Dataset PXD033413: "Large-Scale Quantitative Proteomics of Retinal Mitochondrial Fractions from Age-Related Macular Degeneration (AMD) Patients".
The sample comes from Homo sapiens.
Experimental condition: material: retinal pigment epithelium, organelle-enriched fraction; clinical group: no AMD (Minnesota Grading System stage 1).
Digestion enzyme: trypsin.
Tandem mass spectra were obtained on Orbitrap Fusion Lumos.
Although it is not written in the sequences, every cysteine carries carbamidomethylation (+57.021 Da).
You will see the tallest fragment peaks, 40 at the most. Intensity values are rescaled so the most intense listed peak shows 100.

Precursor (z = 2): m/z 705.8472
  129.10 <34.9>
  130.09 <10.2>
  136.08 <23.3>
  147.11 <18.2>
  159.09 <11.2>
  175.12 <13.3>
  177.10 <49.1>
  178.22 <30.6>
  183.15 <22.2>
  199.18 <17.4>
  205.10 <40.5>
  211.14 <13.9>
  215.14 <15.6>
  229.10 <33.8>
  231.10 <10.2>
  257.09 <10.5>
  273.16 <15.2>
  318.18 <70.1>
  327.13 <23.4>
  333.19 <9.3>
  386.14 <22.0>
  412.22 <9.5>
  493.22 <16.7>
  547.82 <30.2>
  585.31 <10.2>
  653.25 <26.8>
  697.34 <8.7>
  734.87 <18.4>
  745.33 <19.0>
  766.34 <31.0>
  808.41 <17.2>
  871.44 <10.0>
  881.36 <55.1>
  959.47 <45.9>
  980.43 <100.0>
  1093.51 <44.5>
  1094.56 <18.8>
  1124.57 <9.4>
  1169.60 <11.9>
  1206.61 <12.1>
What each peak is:
y1 +K: 147.11
y2 +W: 333.19
y3 +C: 493.22
y4 +C: 653.25
y5 +L: 766.34
y6 +D: 881.36
y7 +V: 980.43
y8 +I: 1093.51
y9 +L: 1206.61
b2 +GF: 205.10
b3 +L: 318.18
y1-H2O: 129.10
y1-NH3: 130.09
a2: 177.10
imm W: 159.09
Leading candidate: GFLIVDLCCWK
Probability: 99%
Modified residues: only the fixed ones
Elemental formula: C65H99N15O16S2
Precursor error: -2.6 ppm
Bond coverage: 9 of 10
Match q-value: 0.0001
From protein: Retinoid isomerohydrolase (RPE65, Q16518)
Species: Homo sapiens
Cleavage: one end was not made by the enzyme